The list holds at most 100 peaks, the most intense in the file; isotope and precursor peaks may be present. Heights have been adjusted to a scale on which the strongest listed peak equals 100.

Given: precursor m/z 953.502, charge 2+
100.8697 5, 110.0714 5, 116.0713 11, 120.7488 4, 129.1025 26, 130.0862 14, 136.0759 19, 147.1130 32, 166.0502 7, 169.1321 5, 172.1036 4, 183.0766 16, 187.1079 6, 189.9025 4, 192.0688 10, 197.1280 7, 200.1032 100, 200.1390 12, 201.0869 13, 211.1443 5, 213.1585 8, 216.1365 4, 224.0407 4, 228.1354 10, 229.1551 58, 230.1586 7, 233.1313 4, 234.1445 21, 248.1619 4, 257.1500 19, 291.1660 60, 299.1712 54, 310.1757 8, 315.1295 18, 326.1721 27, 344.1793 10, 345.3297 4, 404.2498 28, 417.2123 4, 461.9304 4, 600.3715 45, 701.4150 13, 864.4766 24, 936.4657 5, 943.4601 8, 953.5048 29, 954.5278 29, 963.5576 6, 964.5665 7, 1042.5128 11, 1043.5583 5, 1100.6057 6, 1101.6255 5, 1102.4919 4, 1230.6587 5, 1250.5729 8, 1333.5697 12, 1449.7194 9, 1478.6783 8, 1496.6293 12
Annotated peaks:
mz,ion
147.1130,y1
234.1445,y2
291.1660,y3
404.2498,y4
600.3715,y6
701.4150,y7
864.4766,y8
963.5576,y9
1100.6057,y10
1449.7194,y13
257.1500,b2
344.1793,b3
943.4601,b8
1042.5128,b9
129.1025,y1-18
130.0862,y1-17
216.1365,y2-18
326.1721,b3-18
116.0713,a1
229.1551,a2
953.5048,prec^2
169.1321,int PV-28
197.1280,int PV
213.1585,int VL
110.0714,immonium H
136.0759,immonium Y
230.1586,a2 13C
964.5665,y9 13C
Peptide call: E[+14.0157]ISLGYEHVYTPVLGSK
Chance of being right: 0.90
Formula: C88H136N20O27; Cleavages seen: 12 of 16; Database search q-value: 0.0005; Source protein: Threonine--tRNA ligase 1 (thrS, P18255); Taxon: Bacillus subtilis; Precursor neutral mass: 1904.989 Da; Residues whose order the peaks leave open: E1-I2, G5-E7, P12-V13

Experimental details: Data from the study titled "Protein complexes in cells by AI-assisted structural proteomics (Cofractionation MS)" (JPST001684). Species: Bacillus subtilis subsp. subtilis str. 168. Experimental condition: strain: 168. The peptides result from digestion with trypsin. Mass spectrometer: Q Exactive.